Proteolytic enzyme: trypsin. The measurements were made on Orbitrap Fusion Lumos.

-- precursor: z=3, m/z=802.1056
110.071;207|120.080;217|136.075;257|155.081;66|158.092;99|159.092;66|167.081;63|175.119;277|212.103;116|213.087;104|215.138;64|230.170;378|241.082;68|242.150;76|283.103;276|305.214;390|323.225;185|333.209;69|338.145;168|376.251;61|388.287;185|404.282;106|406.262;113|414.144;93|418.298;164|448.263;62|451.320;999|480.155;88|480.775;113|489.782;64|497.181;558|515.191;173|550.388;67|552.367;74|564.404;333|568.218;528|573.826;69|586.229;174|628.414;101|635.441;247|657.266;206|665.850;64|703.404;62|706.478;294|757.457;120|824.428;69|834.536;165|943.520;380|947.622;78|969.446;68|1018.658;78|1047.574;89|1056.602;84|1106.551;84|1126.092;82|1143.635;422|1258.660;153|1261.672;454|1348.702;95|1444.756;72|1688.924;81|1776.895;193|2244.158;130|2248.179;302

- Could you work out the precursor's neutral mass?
  Evaluating 3 × (m/z − 1.00728) gives 2403.295 Da.

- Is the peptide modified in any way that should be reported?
  Yes, the peptide is modified: a TMTpro tag on the N-terminus.

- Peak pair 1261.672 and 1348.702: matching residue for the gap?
  The step is 87.030; serine (S) has residue mass 87.032 and matches it.

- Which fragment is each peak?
  158.09 → y1-17
175.12 → y1
305.21 → tag ion
480.78 → b5^2
573.83 → b7^2
628.41 → y5
665.85 → b9-18^2
757.46 → y6
824.43 → b12^2
943.52 → y8
1047.57 → b6
1056.60 → y9
1143.64 → y10
1258.66 → y11
1261.67 → b8
1348.70 → b9
1444.76 → y13
1776.90 → b13

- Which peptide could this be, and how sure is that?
  [TMTpro]-RQLEESVDSLGEELVQLR (confidence 99%)

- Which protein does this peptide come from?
  Kinesin-1 heavy chain (Kif5b, Q61768), residues 658 to 675.